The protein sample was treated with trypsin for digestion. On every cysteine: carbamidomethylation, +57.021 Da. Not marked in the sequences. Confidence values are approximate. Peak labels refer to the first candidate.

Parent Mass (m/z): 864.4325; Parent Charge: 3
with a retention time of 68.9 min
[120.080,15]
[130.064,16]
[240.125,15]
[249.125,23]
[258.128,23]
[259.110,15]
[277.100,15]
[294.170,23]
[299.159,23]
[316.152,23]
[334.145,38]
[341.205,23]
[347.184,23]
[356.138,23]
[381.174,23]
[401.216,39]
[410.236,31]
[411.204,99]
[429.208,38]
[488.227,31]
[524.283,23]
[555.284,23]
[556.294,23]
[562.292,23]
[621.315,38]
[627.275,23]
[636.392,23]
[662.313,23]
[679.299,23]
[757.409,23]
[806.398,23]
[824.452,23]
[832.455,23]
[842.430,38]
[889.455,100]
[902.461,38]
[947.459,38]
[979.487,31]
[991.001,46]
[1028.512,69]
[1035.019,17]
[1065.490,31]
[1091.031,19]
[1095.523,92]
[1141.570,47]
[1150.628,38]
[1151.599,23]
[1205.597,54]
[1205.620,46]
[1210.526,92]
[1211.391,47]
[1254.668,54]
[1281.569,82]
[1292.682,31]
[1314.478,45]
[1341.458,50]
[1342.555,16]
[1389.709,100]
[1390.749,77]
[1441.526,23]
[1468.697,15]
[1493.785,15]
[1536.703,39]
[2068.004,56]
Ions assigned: 1389.709 y12, 411.204 b3, 2068.004 y18, 1205.620 y10, 991.001 y17++, 429.208 internal FPSP, 621.315 internal PSHWL, 947.459 y16++, 1292.682 y11, 524.283 b4, 341.205 y3, 1091.031 y19++, 120.080 immonium F
Assignment: [Gln->pyro-Glu]-QWLLSSTQQFPSPPSHWLFGHK (90%)
Share of listed intensity explained: 24%
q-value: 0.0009
Order not fixed by the main ion series: Q1-L3, T7-F10, P13-F19, G20-K22